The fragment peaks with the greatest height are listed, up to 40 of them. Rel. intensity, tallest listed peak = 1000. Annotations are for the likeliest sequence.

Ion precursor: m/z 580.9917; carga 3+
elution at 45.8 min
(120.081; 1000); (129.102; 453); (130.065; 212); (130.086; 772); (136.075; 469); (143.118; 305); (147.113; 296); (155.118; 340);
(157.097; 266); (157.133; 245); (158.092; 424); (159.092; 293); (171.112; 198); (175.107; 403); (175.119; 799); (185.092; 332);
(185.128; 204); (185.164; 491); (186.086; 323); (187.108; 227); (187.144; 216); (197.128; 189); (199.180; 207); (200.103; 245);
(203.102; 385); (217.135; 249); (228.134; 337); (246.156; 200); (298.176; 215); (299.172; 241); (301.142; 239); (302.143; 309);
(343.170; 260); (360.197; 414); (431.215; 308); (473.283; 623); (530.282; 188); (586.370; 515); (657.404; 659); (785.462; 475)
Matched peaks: 175.119: y1 +R | 246.156: y2 +A | 360.197: y3 +N | 473.283: y4 +L | 586.370: y5 +L | 657.404: y6 +A | 785.462: y7 +Q | 203.102: b2 +TT | 431.215: b4 +LD | 530.282: b5 +V | 158.092: y1-NH3 | 343.170: y3-NH3 | 185.092: b2-H2O | 298.176: b3-H2O | 175.107: a2 | 157.133: int(AL-CO) | 185.128: int(AL) | 186.086: int(NA) | 200.103: int(AQ) | 228.134: int(LN) | 299.172: int(LNA)
Best match: TTLDVLNAQQALLNAR 0.99
Calculated mass: 1739.9530 Da | Precursor mass error: +0.2 ppm | Intensity explained: 54% | Bond coverage: 10 of 15 | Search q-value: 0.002 | Source protein: Channel protein TolC (LMG27198_21730, A0A9W6GUK4) | Position in protein: 408-423 | Observed mass: 1739.953 Da

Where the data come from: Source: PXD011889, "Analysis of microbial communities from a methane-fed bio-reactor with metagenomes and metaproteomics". Microbial communities from a methane-fed bioreactor using selenate as the electron acceptor were studied to link community members to methane oxidation and selenate reduction. Metagenomes from biological replicates served as the protein database for metaproteomic detection of expressed proteins. Digestion enzyme: trypsin. Data were collected with HCD fragmentation on Q Exactive Plus.